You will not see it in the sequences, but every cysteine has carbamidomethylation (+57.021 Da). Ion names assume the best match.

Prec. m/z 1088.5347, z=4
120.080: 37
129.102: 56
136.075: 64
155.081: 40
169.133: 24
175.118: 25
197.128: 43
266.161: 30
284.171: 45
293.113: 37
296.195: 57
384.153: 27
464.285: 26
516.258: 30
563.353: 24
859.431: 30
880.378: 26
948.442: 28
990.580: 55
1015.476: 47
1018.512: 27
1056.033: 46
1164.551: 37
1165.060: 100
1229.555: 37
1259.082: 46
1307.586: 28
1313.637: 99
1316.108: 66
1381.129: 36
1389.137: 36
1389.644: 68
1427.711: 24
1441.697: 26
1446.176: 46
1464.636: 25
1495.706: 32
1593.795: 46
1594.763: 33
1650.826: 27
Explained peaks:
120.08	imm. F
129.10	y1-H2O
136.08	imm. Y
155.08	int GP
169.13	int PV-CO
197.13	int PV
266.16	y2-H2O
284.17	y2
293.11	int YE
296.20	int PVV
384.15	b3
516.26	y4
859.43	y7
880.38	b8-H2O
1165.06	y19++
1259.08	y21++
1307.59	y22-NH3++
1313.64	y11
1316.11	y22++
1381.13	y23-NH3++
1389.64	y23++
1446.18	y24++
1495.71	y25++
1593.80	y27++
Ranking:
* GYYEQTGVGPLPVVLFNGMPFEREQ[+0.9840]LDPDELETITMHK (toss-up)
* GYYEQTGVGPLPVVLFN[+0.9840]GMPFEREQLDPDELETITMHK (long shot)
Neutral mass: 4350.110 Da

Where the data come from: Sample from Homo sapiens. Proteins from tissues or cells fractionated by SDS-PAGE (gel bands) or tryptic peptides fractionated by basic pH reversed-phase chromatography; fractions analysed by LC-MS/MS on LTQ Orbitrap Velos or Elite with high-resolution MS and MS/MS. Sample conditions: clinical group: histologically normal; time: fetal; material: testis; extract: basic reversed-phase peptide fractionation; method: basic reversed-phase fractionation, LTQ Orbitrap Elite; fraction: 17. Protein cleavage by trypsin. Ions fragmented via HCD.